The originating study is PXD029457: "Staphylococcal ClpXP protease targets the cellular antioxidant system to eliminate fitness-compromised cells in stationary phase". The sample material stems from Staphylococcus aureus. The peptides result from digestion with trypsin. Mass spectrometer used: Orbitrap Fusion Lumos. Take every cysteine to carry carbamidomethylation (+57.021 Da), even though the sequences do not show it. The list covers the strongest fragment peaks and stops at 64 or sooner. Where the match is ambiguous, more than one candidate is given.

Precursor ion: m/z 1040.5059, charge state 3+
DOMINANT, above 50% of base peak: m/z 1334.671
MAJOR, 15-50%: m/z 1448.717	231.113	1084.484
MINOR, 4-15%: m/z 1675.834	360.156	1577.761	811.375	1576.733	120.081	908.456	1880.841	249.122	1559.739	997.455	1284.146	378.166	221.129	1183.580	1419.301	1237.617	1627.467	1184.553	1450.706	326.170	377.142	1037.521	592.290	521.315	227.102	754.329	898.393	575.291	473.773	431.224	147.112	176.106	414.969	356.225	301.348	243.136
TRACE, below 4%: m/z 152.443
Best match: FTELTVTEFDNFVQNPSLESHYFQVK
Conf.: very likely
Mods: none; Share of listed intensity explained: 59%; Precursor neutral mass: 3118.496 Da; Order not shown by the fragments: F1-T2, L4-T5, V6-F12, V13-Q14, S17-L18, S20-Y22, F23-V25
Peak identities:
m/z 120.081: F immonium
m/z 147.112: y1
m/z 221.129: a2
m/z 231.113: b2-H2O
m/z 249.122: b2
m/z 360.156: b3-H2O
m/z 377.142: int(FDN)
m/z 378.166: b3
m/z 521.315: y4
m/z 592.290: b5
m/z 908.456: y7
m/z 1037.521: y8
m/z 1237.617: y10
m/z 1334.671: y11
m/z 1448.717: y12
m/z 1559.739: y13-NH3
m/z 1675.834: y14